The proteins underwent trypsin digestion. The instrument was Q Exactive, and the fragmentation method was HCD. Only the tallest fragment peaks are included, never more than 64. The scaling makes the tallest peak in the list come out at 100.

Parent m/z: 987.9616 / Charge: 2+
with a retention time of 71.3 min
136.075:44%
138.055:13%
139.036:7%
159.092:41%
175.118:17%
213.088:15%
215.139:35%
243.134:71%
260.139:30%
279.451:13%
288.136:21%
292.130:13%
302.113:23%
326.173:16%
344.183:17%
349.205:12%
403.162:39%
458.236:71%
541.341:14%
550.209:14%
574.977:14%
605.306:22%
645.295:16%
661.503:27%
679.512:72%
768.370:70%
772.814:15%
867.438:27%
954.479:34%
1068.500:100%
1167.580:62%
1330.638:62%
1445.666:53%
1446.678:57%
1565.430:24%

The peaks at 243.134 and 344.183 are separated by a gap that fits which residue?
Observed 101.049, residue mass 101.048, matched to threonine (T).

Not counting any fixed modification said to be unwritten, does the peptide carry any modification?
None.

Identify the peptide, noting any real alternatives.
IETWDYVNSVYFGPER - confident, 99%

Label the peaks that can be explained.
136.075 -> imm(Y); 159.092 -> imm(W); 175.118 -> y1; 215.139 -> a2; 243.134 -> b2; 260.139 -> int(TW-CO); 288.136 -> int(TW); 302.113 -> int(WD); 326.173 -> b3-H2O; 344.183 -> b3; 403.162 -> int(TWD); 458.236 -> y4; 605.306 -> y5; 645.295 -> b5; 768.370 -> y6; 867.438 -> y7; 954.479 -> y8; 1068.500 -> y9; 1167.580 -> y10; 1330.638 -> y11; 1445.666 -> y12; 1446.678 -> y12 isotope

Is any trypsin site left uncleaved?
The peptide contains none.

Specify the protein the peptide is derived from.
ATP synthase subunit b (RRG08_020985, A0AAE0XYX7), residues 40 to 55.

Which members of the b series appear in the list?
b2, b3 and b5.

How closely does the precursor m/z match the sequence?
By calculation the m/z is 987.9652, which means an error of -3.7 ppm.